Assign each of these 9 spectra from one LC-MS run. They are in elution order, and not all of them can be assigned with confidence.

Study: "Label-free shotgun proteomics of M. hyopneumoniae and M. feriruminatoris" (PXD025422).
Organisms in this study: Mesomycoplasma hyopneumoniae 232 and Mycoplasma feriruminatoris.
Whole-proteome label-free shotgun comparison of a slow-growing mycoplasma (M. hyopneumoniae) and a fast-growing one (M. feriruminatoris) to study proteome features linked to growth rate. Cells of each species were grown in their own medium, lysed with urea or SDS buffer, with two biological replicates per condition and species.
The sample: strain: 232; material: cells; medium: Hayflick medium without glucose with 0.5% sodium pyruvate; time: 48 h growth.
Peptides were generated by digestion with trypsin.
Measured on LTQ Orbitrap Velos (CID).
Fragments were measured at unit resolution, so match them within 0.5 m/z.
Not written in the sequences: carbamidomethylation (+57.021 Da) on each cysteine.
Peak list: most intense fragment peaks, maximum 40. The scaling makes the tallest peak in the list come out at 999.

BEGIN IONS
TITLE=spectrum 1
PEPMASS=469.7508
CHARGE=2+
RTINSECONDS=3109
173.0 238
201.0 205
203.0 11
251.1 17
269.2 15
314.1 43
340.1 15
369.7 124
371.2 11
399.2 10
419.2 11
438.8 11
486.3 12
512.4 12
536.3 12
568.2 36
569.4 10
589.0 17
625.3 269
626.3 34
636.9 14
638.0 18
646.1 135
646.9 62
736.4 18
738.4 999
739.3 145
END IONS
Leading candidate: TVLGDIHPS, 0.99
Labelled peaks:
a(2) 173.0
b(2) 201.0
y(2) 203.0
b(3) 314.1
y(3) 340.1
y(7)²⁺ 369.7
b(4) 371.2
y(5) 568.2
y(5) iso1 569.4
y(6) 625.3
y(6) iso1 626.3
b(7) 736.4
y(7) 738.4
y(7) iso1 739.3

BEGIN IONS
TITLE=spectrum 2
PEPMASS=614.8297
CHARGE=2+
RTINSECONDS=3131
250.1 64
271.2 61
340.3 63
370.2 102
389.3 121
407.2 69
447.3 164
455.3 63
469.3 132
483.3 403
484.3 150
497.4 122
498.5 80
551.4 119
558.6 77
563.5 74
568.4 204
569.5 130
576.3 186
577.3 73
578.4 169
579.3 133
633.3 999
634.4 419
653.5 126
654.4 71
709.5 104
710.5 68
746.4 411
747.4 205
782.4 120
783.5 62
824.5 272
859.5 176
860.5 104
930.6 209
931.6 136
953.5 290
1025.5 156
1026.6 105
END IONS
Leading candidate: GAAVALIGEN(+0.98)GAGK, 0.85
Labelled peaks:
a(4) 271.2
b(5) 370.2
y(5) 447.3
a(6) 455.3
b(6) 483.3
b(6) iso1 484.3
a(7) 568.4
y(6) 576.3
y(6) iso1 577.3
b(7)-H2O 578.4
y(7) 633.3
y(7) iso1 634.4
b(8) 653.5
b(8) iso1 654.4
y(8) 746.4
y(8) iso1 747.4
b(9) 782.4
b(9) iso1 783.5
y(9) 859.5
y(9) iso1 860.5
y(10) 930.6
y(10) iso1 931.6
b(12) 1025.5
b(12) iso1 1026.6

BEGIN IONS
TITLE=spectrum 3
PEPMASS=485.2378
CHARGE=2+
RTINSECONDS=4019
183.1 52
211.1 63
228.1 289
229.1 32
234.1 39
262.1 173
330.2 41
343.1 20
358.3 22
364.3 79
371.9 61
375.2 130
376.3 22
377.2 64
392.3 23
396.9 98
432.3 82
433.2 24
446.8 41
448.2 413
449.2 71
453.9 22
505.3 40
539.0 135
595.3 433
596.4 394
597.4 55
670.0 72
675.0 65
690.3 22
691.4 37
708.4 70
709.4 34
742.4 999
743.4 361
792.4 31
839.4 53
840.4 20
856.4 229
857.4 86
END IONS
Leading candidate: INFFADDK, 0.99
Labelled peaks:
b(2)-NH3 211.1
b(2) 228.1
y(2) 262.1
b(3)-NH3 358.3
y(6)²⁺ 371.9
b(3) 375.2
b(3) iso1 376.3
y(3) 377.2
y(4) 448.2
y(4) iso1 449.2
b(4)-NH3 505.3
y(5) 595.3
b(6)-H2O 690.3
b(6)-NH3 691.4
b(6) 708.4
b(6) iso1 709.4
y(6) 742.4
y(6) iso1 743.4
y(7)-NH3 839.4
y(7)-NH3 iso1 840.4
y(7) 856.4
y(7) iso1 857.4

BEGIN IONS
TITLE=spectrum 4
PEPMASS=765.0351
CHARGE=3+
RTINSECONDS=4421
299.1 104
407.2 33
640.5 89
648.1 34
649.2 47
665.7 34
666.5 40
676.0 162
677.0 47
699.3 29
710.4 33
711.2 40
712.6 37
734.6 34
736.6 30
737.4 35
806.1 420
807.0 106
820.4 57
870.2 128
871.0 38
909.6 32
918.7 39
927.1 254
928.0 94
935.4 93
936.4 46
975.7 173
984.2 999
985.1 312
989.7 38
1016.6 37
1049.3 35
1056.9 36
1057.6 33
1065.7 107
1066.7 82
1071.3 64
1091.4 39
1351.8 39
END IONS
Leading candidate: YYNNQIFATQNEREDFLK, 0.99
Labelled peaks:
a(2) 299.1
y(3) 407.2
y(10)²⁺ 640.5
y(11)²⁺ 676.0
y(13)²⁺ 806.1
y(14)²⁺ 870.2
y(15)²⁺ 927.1
b(15)-NH3²⁺ or b(15)-H2O²⁺ 935.4
y(16)²⁺ 984.2
y(17)²⁺ 1065.7

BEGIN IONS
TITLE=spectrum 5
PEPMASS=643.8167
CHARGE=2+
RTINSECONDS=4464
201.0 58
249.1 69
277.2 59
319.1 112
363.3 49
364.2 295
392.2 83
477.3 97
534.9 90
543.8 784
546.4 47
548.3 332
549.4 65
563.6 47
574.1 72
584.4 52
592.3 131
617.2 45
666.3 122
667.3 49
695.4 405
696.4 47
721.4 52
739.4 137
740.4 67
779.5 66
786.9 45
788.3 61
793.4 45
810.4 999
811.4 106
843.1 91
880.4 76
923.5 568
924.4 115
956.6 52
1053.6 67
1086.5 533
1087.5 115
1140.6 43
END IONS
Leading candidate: SLYLDFGQESK, 0.99
Labelled peaks:
b(2) 201.0
y(3) 363.3
b(3) 364.2
b(4) 477.3
y(9)-H2O²⁺ 534.9
y(9)²⁺ 543.8
y(5) 548.3
y(5) iso1 549.4
b(5) 592.3
y(6) 695.4
y(6) iso1 696.4
b(6)-H2O 721.4
b(6) 739.4
b(6) iso1 740.4
y(7)-NH3 793.4
y(7) 810.4
y(7) iso1 811.4
y(8) 923.5
b(9) 1053.6
y(9) 1086.5
y(9) iso1 1087.5
b(10) 1140.6

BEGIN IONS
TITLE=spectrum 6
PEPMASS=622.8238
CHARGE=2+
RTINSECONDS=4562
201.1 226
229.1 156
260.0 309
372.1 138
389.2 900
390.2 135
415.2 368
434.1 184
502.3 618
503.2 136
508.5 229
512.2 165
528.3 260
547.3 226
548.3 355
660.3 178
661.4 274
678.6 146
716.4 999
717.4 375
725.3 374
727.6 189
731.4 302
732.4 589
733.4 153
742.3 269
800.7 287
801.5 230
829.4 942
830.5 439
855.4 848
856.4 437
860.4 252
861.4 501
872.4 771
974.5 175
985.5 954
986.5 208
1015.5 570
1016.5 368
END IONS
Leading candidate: DLGELDVLN(+0.98)QK, 0.45; DLGELDVLNQ(+0.98)K, 0.35; DLGELDVLNQK via the M+1 peak, 0.15
Labelled peaks (best match):
a(2) 201.1
b(2) 229.1
y(3)-H2O 372.1
y(3) 390.2
b(4) 415.2
y(4) 503.2
b(5) 528.3
y(6) 717.4
b(7) 742.3
y(7) 830.5
b(8) 855.4
b(8) iso1 856.4
y(9) 1016.5

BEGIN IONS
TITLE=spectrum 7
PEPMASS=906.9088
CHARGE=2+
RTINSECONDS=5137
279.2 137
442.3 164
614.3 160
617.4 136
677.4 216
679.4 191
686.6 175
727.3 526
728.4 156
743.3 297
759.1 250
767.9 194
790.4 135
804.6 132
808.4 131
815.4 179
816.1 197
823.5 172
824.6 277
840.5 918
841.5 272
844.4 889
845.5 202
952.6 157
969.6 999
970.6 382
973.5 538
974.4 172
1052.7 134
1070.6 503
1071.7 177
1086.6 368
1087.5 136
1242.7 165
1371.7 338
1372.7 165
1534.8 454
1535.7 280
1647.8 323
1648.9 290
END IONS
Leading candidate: NHTNFLLETGDEYLM(+15.99), 0.99
Labelled peaks:
y(2) 279.2
y(3) 442.3
b(5) 614.3
b(6) 727.3
b(6) iso1 728.4
y(6) 743.3
b(13)²⁺ 767.9
b(7)-NH3 823.5
b(14)²⁺ 824.6
b(7) 840.5
b(7) iso1 841.5
y(7) 844.4
y(7) iso1 845.5
b(8)-NH3 952.6
b(8) 969.6
b(8) iso1 970.6
y(8) 973.5
y(8) iso1 974.4
b(9)-H2O 1052.7
b(9) 1070.6
b(9) iso1 1071.7
y(9) 1086.6
y(9) iso1 1087.5
b(11) 1242.7
b(12) 1371.7
b(12) iso1 1372.7
b(13) 1534.8
b(13) iso1 1535.7
b(14) 1647.8
b(14) iso1 1648.9

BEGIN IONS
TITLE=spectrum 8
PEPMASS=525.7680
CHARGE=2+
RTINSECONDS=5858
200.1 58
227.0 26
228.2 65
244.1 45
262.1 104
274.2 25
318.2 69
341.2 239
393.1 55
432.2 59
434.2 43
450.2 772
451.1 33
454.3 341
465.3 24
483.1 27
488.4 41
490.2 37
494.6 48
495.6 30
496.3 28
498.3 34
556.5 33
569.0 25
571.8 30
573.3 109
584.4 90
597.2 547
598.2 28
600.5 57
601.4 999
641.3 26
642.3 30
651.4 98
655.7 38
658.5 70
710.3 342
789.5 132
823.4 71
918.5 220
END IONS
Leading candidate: NIILFGMEN, 0.99
Labelled peaks:
a(2) 200.1
b(2) 228.2
y(2)-H2O 244.1
y(2) 262.1
b(3) 341.2
y(3) 393.1
y(4)-H2O 432.2
y(4) 450.2
y(4) iso1 451.1
b(4) 454.3
a(5) 573.3
b(5)-NH3 584.4
y(5) 597.2
y(5) iso1 598.2
b(5) 601.4
b(6)-NH3 641.3
b(6) 658.5
y(6) 710.3
b(7) 789.5
y(7) 823.4
b(8) 918.5

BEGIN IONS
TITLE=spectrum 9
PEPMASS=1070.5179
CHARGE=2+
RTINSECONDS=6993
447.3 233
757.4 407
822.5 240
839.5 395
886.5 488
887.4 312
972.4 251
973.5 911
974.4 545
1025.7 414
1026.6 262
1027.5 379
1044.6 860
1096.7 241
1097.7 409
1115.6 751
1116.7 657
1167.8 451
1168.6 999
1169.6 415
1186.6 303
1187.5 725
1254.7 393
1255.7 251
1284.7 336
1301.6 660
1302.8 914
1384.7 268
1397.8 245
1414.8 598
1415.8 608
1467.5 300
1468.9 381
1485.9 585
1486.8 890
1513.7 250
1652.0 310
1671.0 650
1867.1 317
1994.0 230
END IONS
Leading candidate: GENAVAIAIDAAASEFYN(+0.98)GQK, 0.90; GENAVAIAIDAAASEFYNGQ(+0.98)K, 0.05
Labelled peaks (best match):
y(4) 447.3
y(6) 757.4
b(9)-NH3 822.5
b(9) 839.5
y(7) 886.5
y(7) iso1 887.4
y(8) 973.5
y(8) iso1 974.4
b(11) 1025.7
y(9) 1044.6
b(12) 1096.7
y(10) 1115.6
y(10) iso1 1116.7
b(13) 1167.8
y(11) 1186.6
b(14) 1254.7
b(14) iso1 1255.7
y(12) 1301.6
y(13)-NH3 1397.8
y(13) 1414.8
y(13) iso1 1415.8
y(14) 1485.9
b(16)-NH3 1513.7
b(20) 1994.0